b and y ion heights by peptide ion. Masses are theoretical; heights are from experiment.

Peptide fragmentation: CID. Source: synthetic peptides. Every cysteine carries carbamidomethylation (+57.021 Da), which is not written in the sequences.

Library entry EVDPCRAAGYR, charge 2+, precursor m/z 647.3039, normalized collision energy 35
229.118 : 0.1% b2, 269.143 : 0.1% y5++, 338.182 : 0.3% y2, 344.145 : 0.1% b3, 347.193 : 0.3% y6++, 379.169 : 0.1% b6++, 395.204 : 0.5% y3, 427.208 : 0.1% y7++,
441.198 : 0.1% b4, 450.206 : 0.2% b8++, 466.241 : 1.3% y4, 475.735 : 100.0% y8++, 533.248 : 1.0% y9++, 537.278 : 1.5% y5, 560.248 : 0.2% b10++, 582.783 : 6.8% y10++,
693.379 : 0.1% y6, 757.330 : 0.3% b6, 828.367 : 0.3% b7, 853.410 : 0.1% y7, 899.404 : 0.3% b8, 950.463 : 0.1% y8, 956.425 : 0.2% b9, 1119.489 : 1.1% b10,
1164.558 : 0.1% y10

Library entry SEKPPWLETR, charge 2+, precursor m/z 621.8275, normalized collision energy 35
175.119 : 0.1% y1, 217.082 : 0.8% b2, 270.145 : 0.1% b5++, 276.167 : 6.2% y2, 345.177 : 2.8% b3, 352.690 : 0.2% y5++, 363.184 : 0.1% b6++, 401.216 : 2.6% y6++,
405.209 : 1.4% y3, 442.230 : 2.4% b4, 449.743 : 37.4% y7++, 484.248 : 0.1% b8++, 513.790 : 29.3% y8++, 518.293 : 2.0% y4, 578.311 : 1.2% y9++, 704.373 : 1.2% y5,
725.362 : 0.8% b6, 801.425 : 10.7% y6, 838.446 : 1.1% b7, 898.478 : 100.0% y7, 967.488 : 5.3% b8, 1026.573 : 1.9% y8, 1068.536 : 0.6% b9

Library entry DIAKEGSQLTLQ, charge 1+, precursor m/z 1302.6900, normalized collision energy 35
361.208 : 0.1% y3, 428.250 : 1.8% b4, 474.292 : 0.6% y4, 557.293 : 6.9% b5, 602.351 : 1.2% y5, 614.314 : 5.0% b6, 689.383 : 0.7% y6, 701.346 : 4.2% b7,
746.404 : 2.5% y7, 829.405 : 11.3% b8, 875.447 : 5.7% y8, 942.489 : 28.9% b9, 1003.542 : 20.5% y9, 1043.537 : 24.8% b10, 1074.579 : 17.7% y10, 1156.621 : 100.0% b11,
1187.663 : 24.0% y11

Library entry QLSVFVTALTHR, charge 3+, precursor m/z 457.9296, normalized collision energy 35
175.119 : 4.4% y1, 207.116 : 0.6% y3++, 242.150 : 3.8% b2, 263.658 : 1.6% y4++, 299.177 : 5.9% y5++, 312.178 : 8.6% y2, 329.182 : 1.4% b3, 349.701 : 18.4% y6++,
399.235 : 20.0% y7++, 413.226 : 17.6% y3, 428.250 : 2.5% b4, 472.769 : 100.0% y8++, 522.303 : 19.4% y9++, 526.310 : 11.7% y4, 565.819 : 84.2% y10++, 575.319 : 4.6% b5,
597.347 : 6.6% y5, 599.335 : 1.1% b11++, 622.362 : 4.0% y11++, 674.387 : 1.3% b6, 698.394 : 6.1% y6, 775.435 : 0.2% b7, 797.463 : 0.3% y7, 846.472 : 0.4% b8,
944.531 : 0.3% y8

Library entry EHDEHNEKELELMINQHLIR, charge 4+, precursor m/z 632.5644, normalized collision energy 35
191.572 : 0.1% b3++, 201.147 : 1.7% y3++, 256.093 : 3.0% b4++, 267.109 : 5.7% b2, 269.677 : 6.3% y4++, 288.203 : 12.5% y2, 298.515 : 1.9% y7+++, 324.622 : 4.1% b5++,
333.706 : 2.9% y5++, 340.477 : 0.9% b8+++, 342.196 : 1.5% y8+++, 379.890 : 1.8% y9+++, 381.644 : 5.1% b6++, 382.136 : 5.6% b3, 383.492 : 2.1% b9+++, 390.727 : 18.3% y6++,
401.287 : 21.7% y3, 421.186 : 2.8% b10+++, 422.904 : 1.2% y10+++, 447.269 : 22.2% y7++, 460.599 : 2.5% y11+++, 464.201 : 2.5% b11+++, 503.613 : 2.0% y12+++, 510.212 : 7.8% b8++,
511.178 : 3.3% b4, 512.790 : 28.8% y8++, 538.346 : 41.8% y4, 545.575 : 4.5% b13+++, 546.312 : 17.1% y13+++, 569.332 : 35.7% y9++, 583.270 : 6.5% b14+++, 589.326 : 6.8% y14+++,
621.284 : 25.1% b15+++, 627.340 : 3.4% y15+++, 633.853 : 0.7% y10++, 648.237 : 4.4% b5, 663.971 : 5.6% b16+++, 666.405 : 21.1% y5, 673.026 : 29.6% y16+++, 690.395 : 38.7% y11++,
695.797 : 9.2% b11++, 709.657 : 2.2% b17+++, 716.041 : 31.4% y17+++, 752.339 : 15.3% b12++, 754.916 : 100.0% y12++, 780.448 : 40.6% y6, 785.046 : 6.6% b19+++, 800.069 : 10.9% y19+++,
817.859 : 9.4% b13++, 818.964 : 13.1% y13++, 874.401 : 19.3% b14++, 883.485 : 9.3% y14++, 891.323 : 4.0% b7, 893.532 : 19.7% y7, 940.507 : 5.7% y15++, 1009.036 : 0.3% y16++,
1019.418 : 0.8% b8, 1024.572 : 3.8% y8, 1063.982 : 1.1% b17++, 1073.557 : 0.5% y17++, 1131.071 : 0.2% y18++, 1137.656 : 1.5% y9, 1148.460 : 0.7% b9, 1261.544 : 0.6% b10,
1508.825 : 0.2% y12

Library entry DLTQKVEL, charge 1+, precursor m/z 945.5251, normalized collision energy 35
330.166 : 3.3% b3, 360.213 : 0.2% y3, 458.225 : 10.3% b4, 488.308 : 10.4% y4, 586.320 : 22.6% b5, 616.366 : 5.8% y5, 685.388 : 100.0% b6, 717.414 : 10.4% y6,
814.430 : 69.9% b7, 830.498 : 15.2% y7

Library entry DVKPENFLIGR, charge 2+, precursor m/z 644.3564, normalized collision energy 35
215.103 : 0.6% b2, 232.140 : 1.8% y2, 285.150 : 0.1% b5++, 303.192 : 0.1% y5++, 342.172 : 0.1% b6++, 343.198 : 1.4% b3, 345.224 : 2.1% y3, 360.214 : 0.1% y6++,
415.706 : 0.1% b7++, 424.735 : 0.1% y7++, 440.250 : 0.4% b4, 458.309 : 2.8% y4, 472.248 : 0.1% b8++, 473.261 : 13.5% y8++, 528.790 : 9.5% b9++, 557.301 : 0.2% b10++,
569.293 : 1.8% b5, 605.377 : 3.0% y5, 683.336 : 0.7% b6, 719.420 : 6.5% y6, 830.404 : 1.0% b7, 848.462 : 4.2% y7, 945.515 : 100.0% y8, 1056.572 : 2.0% b9,
1073.610 : 2.9% y9, 1113.594 : 0.4% b10, 1172.679 : 0.1% y10

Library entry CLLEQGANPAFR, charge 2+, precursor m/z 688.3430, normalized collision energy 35
274.122 : 18.8% b2, 322.187 : 9.6% y2, 338.182 : 0.5% y6++, 387.206 : 41.7% b3, 393.224 : 3.7% y3, 490.277 : 100.0% y4, 495.244 : 8.9% y9++, 516.249 : 40.5% b4,
551.786 : 6.5% y10++, 604.320 : 41.4% y5, 608.328 : 2.1% y11++, 644.307 : 35.9% b5, 675.357 : 17.0% y6, 701.329 : 3.7% b6, 732.379 : 82.7% y7, 772.366 : 17.1% b7,
860.437 : 66.3% y8, 886.409 : 38.4% b8, 983.461 : 3.6% b9, 989.480 : 56.5% y9, 1054.499 : 8.6% b10, 1102.564 : 34.4% y10, 1201.567 : 9.8% b11, 1215.648 : 0.2% y11

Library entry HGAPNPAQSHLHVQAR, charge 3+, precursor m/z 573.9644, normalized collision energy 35
175.119 : 4.2% y1, 195.088 : 9.2% b2, 237.145 : 0.5% y4++, 239.114 : 0.8% b5++, 246.156 : 6.0% y2, 266.125 : 10.8% b3, 287.640 : 3.3% b6++, 323.159 : 1.2% b7++,
362.217 : 2.3% y6++, 363.178 : 3.4% b4, 374.215 : 5.2% y3, 387.188 : 1.5% b8++, 430.704 : 8.6% b9++, 430.746 : 8.6% y7++, 473.283 : 9.9% y4, 474.262 : 10.2% y8++,
477.220 : 14.1% b5, 499.234 : 11.2% b10++, 538.291 : 18.0% y9++, 555.776 : 74.4% b11++, 610.342 : 29.1% y5, 622.336 : 22.0% y11++, 645.310 : 11.7% b7, 673.839 : 29.1% b13++,
679.358 : 3.6% y12++, 723.426 : 12.7% y6, 727.884 : 100.0% y13++, 763.403 : 31.1% y14++, 773.369 : 9.1% b8, 773.387 : 9.1% b15++, 791.914 : 57.7% y15++, 860.401 : 6.4% b9,
860.485 : 6.4% y7, 947.517 : 4.4% y8, 997.460 : 0.4% b10, 1075.576 : 4.0% y9, 1110.544 : 0.5% b11, 1146.613 : 0.6% y10, 1243.665 : 0.6% y11, 1357.708 : 0.1% y12

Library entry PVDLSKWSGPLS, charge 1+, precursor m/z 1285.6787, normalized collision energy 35
373.208 : 0.3% y4, 425.239 : 6.8% b4, 460.240 : 0.9% y5, 512.271 : 16.6% b5, 640.366 : 32.9% b6, 646.320 : 5.2% y6, 774.414 : 24.8% y7, 826.446 : 58.7% b7,
861.446 : 13.6% y8, 913.478 : 54.6% b8, 970.499 : 56.9% b9, 974.531 : 33.3% y9, 1067.552 : 3.9% b10, 1089.557 : 17.0% y10, 1180.636 : 100.0% b11, 1188.626 : 1.3% y11

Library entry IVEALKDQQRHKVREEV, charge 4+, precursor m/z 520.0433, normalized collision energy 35
213.160 : 24.4% b2, 247.129 : 0.1% y2, 253.817 : 0.1% y6+++, 266.640 : 0.1% y4++, 316.174 : 0.1% y5++, 342.202 : 2.3% b3, 380.222 : 3.1% y6++, 385.226 : 0.9% b7++,
394.223 : 0.1% y9+++, 394.559 : 0.1% b10+++, 413.239 : 1.7% b4, 436.909 : 18.2% y10+++, 440.246 : 0.3% b11+++, 448.751 : 2.2% y7++, 475.252 : 3.1% y11+++, 482.944 : 4.3% b12+++,
513.285 : 0.7% b9++, 526.324 : 0.7% b5, 526.802 : 0.7% y8++, 532.273 : 0.7% y4, 568.001 : 0.1% b14+++, 590.831 : 1.6% y9++, 591.336 : 1.4% b10++, 611.015 : 5.9% b15+++,
631.341 : 2.2% y5, 654.029 : 3.1% b16+++, 654.419 : 3.1% b6, 655.361 : 100.0% y16+++, 659.865 : 7.1% b11++, 712.374 : 3.8% y11++, 723.912 : 0.4% b12++, 759.436 : 0.6% y6,
769.445 : 5.0% b7, 773.447 : 0.1% b13++, 776.421 : 3.9% y12++, 832.963 : 1.8% y13++, 851.497 : 0.1% b14++, 868.482 : 1.1% y14++, 896.495 : 0.4% y7, 897.504 : 0.4% b8,
933.003 : 0.1% y15++